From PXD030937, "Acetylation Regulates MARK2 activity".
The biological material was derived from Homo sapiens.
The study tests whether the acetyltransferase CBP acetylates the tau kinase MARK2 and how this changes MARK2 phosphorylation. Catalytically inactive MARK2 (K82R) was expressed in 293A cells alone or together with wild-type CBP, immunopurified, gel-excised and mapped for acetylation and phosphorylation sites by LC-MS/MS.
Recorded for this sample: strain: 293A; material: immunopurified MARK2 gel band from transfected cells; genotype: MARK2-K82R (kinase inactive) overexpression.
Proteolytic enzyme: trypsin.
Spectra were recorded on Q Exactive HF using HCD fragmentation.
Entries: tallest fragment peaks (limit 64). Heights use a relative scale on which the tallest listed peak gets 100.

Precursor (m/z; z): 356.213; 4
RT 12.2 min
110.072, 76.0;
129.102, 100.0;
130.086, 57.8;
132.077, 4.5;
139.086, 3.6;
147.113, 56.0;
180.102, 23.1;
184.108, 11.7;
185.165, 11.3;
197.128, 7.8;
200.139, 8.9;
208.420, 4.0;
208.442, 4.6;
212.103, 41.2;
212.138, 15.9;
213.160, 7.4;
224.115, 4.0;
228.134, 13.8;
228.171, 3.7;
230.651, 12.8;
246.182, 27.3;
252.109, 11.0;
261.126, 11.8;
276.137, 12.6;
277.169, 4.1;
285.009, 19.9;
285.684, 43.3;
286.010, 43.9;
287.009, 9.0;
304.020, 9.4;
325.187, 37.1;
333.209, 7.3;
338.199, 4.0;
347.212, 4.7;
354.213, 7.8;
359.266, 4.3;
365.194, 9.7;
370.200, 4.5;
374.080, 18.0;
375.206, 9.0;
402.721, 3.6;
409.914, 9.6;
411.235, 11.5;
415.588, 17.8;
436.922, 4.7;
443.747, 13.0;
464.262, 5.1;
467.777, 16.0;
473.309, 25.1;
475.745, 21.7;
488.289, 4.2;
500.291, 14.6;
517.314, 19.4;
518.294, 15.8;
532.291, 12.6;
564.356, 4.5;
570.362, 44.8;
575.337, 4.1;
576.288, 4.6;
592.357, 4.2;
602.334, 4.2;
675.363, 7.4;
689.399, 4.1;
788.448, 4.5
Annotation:
- y1-18, 129.102
- H immonium, 110.072
- y1-17, 130.086
- y1, 147.113
- y5, 570.362
- y5^2, 285.684
- internal PN, 212.103
- internal PNI, 325.187
- y2, 246.182
- y4, 473.309
- y9^2, 517.314
- y8^2, 467.777
- internal LN, 228.134
- b9^2, 532.291
- internal M[+15.9949]K, 276.137
- b2, 261.126
- internal PN-28, 184.108
- y7^2, 411.235
- internal VL-28, 185.165
- internal NH, 252.109
- internal LNH, 365.194
- internal M[+15.9949]KV, 375.206
- internal LN-28, 200.139
- y6^2, 354.213
- b2-64, 197.128
- internal VL, 213.160
- internal VLNH, 464.262
- y11^3, 436.922
- y3, 359.266
- b4, 488.289
- y5-17^2, 277.169
- internal NH-28, 224.115
- y2-18, 228.171
- y7-17^2, 402.721
Proposed peptide: IM[+15.9949]KVLNHPNIVK - 99%
Molecular formula: C64H112N18O16S
Intensity explained: 69%
Backbone bonds with an ion: 11 of 11
From protein: Serine/threonine-protein kinase MARK2 (MARK2, Q7KZI7)
Residues: 103-114